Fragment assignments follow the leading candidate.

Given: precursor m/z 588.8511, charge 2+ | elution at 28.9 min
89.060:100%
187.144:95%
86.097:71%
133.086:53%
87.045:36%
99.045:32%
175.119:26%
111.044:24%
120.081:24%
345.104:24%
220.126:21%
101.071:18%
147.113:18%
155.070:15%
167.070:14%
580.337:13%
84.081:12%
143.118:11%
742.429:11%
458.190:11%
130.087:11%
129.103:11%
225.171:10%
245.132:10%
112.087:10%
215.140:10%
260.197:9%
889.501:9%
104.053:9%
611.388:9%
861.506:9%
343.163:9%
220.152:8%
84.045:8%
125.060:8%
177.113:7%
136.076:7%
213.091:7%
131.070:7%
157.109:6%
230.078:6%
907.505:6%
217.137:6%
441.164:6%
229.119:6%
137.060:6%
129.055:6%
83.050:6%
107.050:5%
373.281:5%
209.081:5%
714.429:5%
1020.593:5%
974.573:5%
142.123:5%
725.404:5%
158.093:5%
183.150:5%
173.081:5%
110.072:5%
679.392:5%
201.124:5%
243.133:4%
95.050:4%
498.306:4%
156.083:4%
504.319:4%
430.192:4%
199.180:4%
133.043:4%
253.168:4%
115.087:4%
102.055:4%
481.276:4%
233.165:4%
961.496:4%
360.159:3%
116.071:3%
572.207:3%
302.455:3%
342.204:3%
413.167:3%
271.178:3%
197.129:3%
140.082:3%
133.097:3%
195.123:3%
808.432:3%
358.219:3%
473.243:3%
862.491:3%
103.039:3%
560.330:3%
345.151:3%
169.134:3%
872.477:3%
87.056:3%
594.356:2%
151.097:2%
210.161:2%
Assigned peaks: 84.045 -> immonium E-H2O | 86.097 -> immonium L/I | 102.055 -> immonium E | 104.053 -> immonium M | 112.087 -> immonium R-NH3 | 120.081 -> immonium F | 157.109 -> y1-H2O | 158.093 -> y1-NH3 | 175.119 -> y1 | 253.168 -> b2-NH3 | 271.178 -> y2-NH3 | 342.204 -> internal LVE | 473.243 -> internal VELM | 481.276 -> b4-NH3 | 498.306 -> b4 | 580.337 -> parent-NH3++ | 594.356 -> b5-NH3 | 611.388 -> b5 | 679.392 -> y5 | 725.404 -> b6-NH3 | 742.429 -> b6 | 808.432 -> y6 | 861.506 -> a7 | 872.477 -> b7-NH3 | 889.501 -> b7 | 907.505 -> y7 | 1020.593 -> y8
Candidate peptides: {"RLVELMFIR": 0.99}
Calculated monoisotopic mass: 1175.6849 Da
Precursor mass error: +2.3 ppm
From protein: Fatty acid synthase subunit beta (FAS1, P07149)
Location: 925-933
Precursor neutral mass: 1175.688 Da

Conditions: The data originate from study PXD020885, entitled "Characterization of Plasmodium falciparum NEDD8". Taxonomy: Saccharomyces cerevisiae. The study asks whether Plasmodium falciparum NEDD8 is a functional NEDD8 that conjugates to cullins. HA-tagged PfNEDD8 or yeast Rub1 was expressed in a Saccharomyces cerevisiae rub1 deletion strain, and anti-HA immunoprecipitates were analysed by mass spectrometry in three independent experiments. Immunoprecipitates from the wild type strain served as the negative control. The sample: strain: BY4741; material: anti-HA immunoprecipitate of cell lysate; genotype: rub1 deletion expressing HA-tagged P. falciparum NEDD8; treatment: anti-HA immunoprecipitation; medium: YPD; extract: in-gel tryptic digest. Proteins were subjected to digestion with trypsin. Measured on Q Exactive HF (HCD).